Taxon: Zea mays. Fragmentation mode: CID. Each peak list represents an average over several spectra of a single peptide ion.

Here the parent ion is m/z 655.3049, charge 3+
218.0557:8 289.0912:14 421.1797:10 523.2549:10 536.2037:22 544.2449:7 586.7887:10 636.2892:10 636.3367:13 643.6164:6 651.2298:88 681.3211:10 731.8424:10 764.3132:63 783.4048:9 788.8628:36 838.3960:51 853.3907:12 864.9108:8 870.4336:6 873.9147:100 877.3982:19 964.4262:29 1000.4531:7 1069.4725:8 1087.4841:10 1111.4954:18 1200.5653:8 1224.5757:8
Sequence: GC(cam)AVNTHLFSLIDDMDR (confident, 99%)
Mods: carbamidomethylation on C2
Calculated monoisotopic mass: 1962.8928 Da
Protein's organism: Zea mays
Order not shown by the fragments: M15-R17
Assigned peaks: y3 +MDR at 421.18; y4 +D at 536.20; y5 +D at 651.23; y6 +I at 764.31; y7 +L at 877.40; y8 +S at 964.43; y9 +F at 1111.50; y10 +L at 1224.58; y11²⁺ +H at 681.32; y12²⁺ +T at 731.84; y13²⁺ +N at 788.86; y14²⁺ +V at 838.40; y15²⁺ +A at 873.91; y16³⁺ +C(cam) at 636.29; b2 +GC(cam) at 218.06; b3 +A at 289.09; b8 at 853.39; b9 +F at 1000.45; b10 +S at 1087.48; b10²⁺ at 544.24; b11 +L at 1200.57; y15-H2O²⁺ at 864.91; b10-H2O at 1069.47